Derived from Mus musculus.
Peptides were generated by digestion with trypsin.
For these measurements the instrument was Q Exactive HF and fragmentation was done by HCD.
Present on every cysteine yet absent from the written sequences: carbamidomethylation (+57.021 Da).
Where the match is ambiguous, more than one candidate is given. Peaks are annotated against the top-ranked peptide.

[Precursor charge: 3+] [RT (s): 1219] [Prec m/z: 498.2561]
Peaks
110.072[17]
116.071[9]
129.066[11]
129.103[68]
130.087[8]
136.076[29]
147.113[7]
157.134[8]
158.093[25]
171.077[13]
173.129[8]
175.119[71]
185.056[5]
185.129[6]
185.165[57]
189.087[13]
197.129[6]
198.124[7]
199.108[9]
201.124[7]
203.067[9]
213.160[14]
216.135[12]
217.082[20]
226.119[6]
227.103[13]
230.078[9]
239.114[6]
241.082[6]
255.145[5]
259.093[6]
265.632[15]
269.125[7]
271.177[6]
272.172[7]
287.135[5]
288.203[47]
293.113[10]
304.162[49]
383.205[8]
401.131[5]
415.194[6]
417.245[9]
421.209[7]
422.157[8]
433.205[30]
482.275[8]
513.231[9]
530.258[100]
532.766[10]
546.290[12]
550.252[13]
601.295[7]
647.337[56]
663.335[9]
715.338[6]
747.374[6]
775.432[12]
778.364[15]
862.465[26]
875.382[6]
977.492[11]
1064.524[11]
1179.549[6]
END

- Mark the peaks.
  y1-NH3 at 158.093 | y1 at 175.119 | a2 at 185.165 | b2 at 213.160 | y2-NH3 at 271.177 | y2 at 288.203 | y3 at 417.245 | y9(2+) at 532.766 | y4 at 546.290 | y5 at 647.337 | y6 at 775.432 | y7 at 862.465 | y8 at 977.492 | y9 at 1064.524 | y10 at 1179.549

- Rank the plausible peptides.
  IVTDSDSKTEELR
Certainty: 99%

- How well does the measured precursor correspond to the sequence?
  By calculation the m/z is 498.2545, which means an error of +3.2 ppm.

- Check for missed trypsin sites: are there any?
  Count: 1. Location: after K8.

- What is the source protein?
  STE20-like serine/threonine-protein kinase (Slk, O54988), residues 810 to 822.